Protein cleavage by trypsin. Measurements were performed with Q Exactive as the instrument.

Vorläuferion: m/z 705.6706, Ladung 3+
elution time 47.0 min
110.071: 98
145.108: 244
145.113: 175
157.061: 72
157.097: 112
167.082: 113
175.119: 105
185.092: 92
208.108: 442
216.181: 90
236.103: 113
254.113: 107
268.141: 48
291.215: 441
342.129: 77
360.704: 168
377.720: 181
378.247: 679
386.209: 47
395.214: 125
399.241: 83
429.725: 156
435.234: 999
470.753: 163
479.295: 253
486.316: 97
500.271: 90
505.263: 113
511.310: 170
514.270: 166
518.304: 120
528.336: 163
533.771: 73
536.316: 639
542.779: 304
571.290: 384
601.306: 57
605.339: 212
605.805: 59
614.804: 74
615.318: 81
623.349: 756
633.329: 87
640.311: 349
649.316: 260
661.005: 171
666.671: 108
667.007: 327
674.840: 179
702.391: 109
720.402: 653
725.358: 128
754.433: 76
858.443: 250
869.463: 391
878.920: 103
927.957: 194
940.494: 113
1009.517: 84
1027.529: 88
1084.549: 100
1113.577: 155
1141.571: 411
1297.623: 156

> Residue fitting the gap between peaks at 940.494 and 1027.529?
The spacing of 87.035 matches serine (S), whose residue mass is 87.032.

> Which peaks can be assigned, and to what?
291.215 y1 +K(+144.10) | 378.247 y2 +S | 479.295 y3 +T | 536.316 y4 +G | 623.349 y5 +S | 720.402 y6 +P | 360.704 y6^2+ | 528.336 b3 +(+144.10)-VQR | 754.433 b5 +PE | 377.720 b5^2+ | 869.463 b6 +D | 435.234 b6^2+ | 940.494 b7 +A | 470.753 b7^2+ | 1027.529 b8 +S | 514.270 b8^2+ | 1084.549 b9 +G | 542.779 b9^2+ | 1141.571 b10 +G | 571.290 b10^2+ | 614.804 b11^2+ +S | 518.304 y4-18 | 605.339 y5-18 | 702.391 y6-18 | 395.214 y7-98^2+ | 511.310 b3-17 | 1009.517 b8-18 | 505.263 b8-18^2+ | 533.771 b9-18^2+ | 605.805 b11-18^2+ | 1297.623 b12-98 | 649.316 b12-98^2+ | 216.181 a1 | 1113.577 a10 | 157.097 int(PS-28) | 167.082 int(PS-18) | 185.092 int(PS) | 342.129 int(PED) | 145.108 intact tag

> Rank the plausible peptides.
- (+144.10)-VQRPEDASGGSS(+79.97)PSGTSK(+144.10) 0.98

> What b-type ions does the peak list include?
b3, b5, b6, b7, b8, b9, b10 and b11.

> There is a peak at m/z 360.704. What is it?
The identity of the m/z 360.704 peak is y6^2+: the last 6 residues (PSGTSK), charge 2+.